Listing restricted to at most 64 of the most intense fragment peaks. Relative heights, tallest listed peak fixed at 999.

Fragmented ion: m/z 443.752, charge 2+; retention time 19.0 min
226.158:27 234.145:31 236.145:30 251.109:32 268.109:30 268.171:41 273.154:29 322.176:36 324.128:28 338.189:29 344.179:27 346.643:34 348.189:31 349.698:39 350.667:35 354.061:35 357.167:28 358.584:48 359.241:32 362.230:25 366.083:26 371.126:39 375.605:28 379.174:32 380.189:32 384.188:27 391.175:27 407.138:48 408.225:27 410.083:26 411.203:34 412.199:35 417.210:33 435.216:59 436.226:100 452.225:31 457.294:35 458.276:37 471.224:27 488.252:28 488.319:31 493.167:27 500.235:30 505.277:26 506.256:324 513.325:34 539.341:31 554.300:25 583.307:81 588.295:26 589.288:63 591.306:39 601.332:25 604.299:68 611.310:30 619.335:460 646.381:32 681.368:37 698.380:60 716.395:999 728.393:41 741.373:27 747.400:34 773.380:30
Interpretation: GLPLASGGSK [0.99]
Modified residues: none | Chemical formula: C38H67N11O13 | Calculated mass: 885.4920 Da | Explained intensity: 55% | Bonds covered: 6 of 9 | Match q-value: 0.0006 | Organism: Caulobacter vibrioides
Identified fragments: y2 at 234.145 | y4 at 348.189 | y5 at 435.216 | y6 at 506.256 | y7 at 619.335 | y8 at 716.395 | b3 at 268.171 | y3-H2O at 273.154 | y5-H2O at 417.210 | y6-H2O at 488.252 | y7-H2O at 601.332 | y8-H2O at 698.380 | y8-H2O 2+ at 349.698

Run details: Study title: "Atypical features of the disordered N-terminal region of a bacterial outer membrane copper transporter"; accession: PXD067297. Sample: Caulobacter vibrioides NA1000. Experimental condition: strain: NA1000; medium: PYE. Digestion enzyme: trypsin. The instrument in this experiment was timsTOF Pro.